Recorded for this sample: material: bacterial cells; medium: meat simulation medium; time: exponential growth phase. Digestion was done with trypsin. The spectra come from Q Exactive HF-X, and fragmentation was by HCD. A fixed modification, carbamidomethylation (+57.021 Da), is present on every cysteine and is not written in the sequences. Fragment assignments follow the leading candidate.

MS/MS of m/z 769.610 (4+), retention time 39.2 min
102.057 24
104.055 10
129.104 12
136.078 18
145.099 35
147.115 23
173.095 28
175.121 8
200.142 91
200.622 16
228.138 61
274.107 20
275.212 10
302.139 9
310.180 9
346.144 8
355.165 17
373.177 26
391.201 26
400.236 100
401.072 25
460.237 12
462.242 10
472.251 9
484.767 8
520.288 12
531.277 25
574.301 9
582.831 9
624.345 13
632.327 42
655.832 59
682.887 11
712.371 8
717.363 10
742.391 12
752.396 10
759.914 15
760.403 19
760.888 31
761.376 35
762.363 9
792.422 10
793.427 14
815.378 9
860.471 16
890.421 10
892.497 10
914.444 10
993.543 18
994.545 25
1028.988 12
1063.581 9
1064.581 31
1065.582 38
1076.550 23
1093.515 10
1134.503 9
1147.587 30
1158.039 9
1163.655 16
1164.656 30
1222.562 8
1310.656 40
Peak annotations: 175.121 y1 +R, 400.236 y4 +PGA, 200.622 y4++, 531.277 y5 +M, 632.327 y6 +T, 761.376 y7 +E, 890.421 y8 +E, 173.095 b2 +TA, 302.139 b3 +E, 1028.988 b18++, 1093.515 b19++ +E, 1158.039 b20++ +E, 1222.562 b21++ +E, 815.378 b21+++, 145.099 a2, 102.057 immonium E, 104.055 immonium M, 136.078 immonium Y
Assignment: TAEM(ox)IAEVRPEHYQGNVDEEETMPGAR (90%)
Modified residues: oxidation on M4; Formula: C127H199N37O48S2; Calculated mass: 3074.3710 Da; Explained intensity: 31%; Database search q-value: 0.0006; Source protein: 4-hydroxy-tetrahydrodipicolinate reductase (dapB, A0A291KI08); Protein's organism: Brochothrix thermosphacta
Looks chimeric with: NIYASEHVYNSIK (2+, m/z 769.40): 147.115 y1, 228.138 b2, 391.201 b3, 462.242 b4, 624.345 y5, 860.471 y7, 914.444 b8, 1076.550 y9, 1147.587 y10, 1310.656 y11